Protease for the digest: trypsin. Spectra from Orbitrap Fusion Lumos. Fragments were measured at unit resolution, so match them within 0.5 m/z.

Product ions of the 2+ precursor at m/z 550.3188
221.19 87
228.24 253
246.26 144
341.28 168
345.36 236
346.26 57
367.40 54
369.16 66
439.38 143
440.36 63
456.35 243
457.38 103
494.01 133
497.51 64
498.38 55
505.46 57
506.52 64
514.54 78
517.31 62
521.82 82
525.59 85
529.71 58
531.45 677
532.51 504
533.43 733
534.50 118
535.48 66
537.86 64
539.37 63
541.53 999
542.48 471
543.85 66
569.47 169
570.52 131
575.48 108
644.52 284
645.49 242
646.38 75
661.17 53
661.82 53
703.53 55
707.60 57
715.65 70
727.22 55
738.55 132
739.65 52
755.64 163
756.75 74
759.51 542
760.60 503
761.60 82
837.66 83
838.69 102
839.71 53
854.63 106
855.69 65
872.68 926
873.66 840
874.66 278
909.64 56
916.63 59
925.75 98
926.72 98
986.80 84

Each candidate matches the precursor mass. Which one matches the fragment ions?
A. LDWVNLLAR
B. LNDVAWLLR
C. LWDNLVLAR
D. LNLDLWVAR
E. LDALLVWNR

Answer: D
Compare the matched b and y ions: 6 for A, 5 for B, 6 for C, 15 for D and 3 for E.

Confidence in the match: 0.99
Identified fragments: 228.24 b2 | 246.26 y2 | 341.28 b3 | 345.36 y3 | 439.38 b4-NH3 | 456.35 b4 | 457.38 b4 isotope | 494.01 y8++ | 531.45 y4 | 541.53 parent-H2O++ | 569.47 b5 | 644.52 y5 | 738.55 b6-NH3 | 739.65 b6-NH3 isotope | 755.64 b6 | 756.75 b6 isotope | 759.51 y6 | 837.66 b7-NH3 | 854.63 b7 | 872.68 y7 | 925.75 b8 | 986.80 y8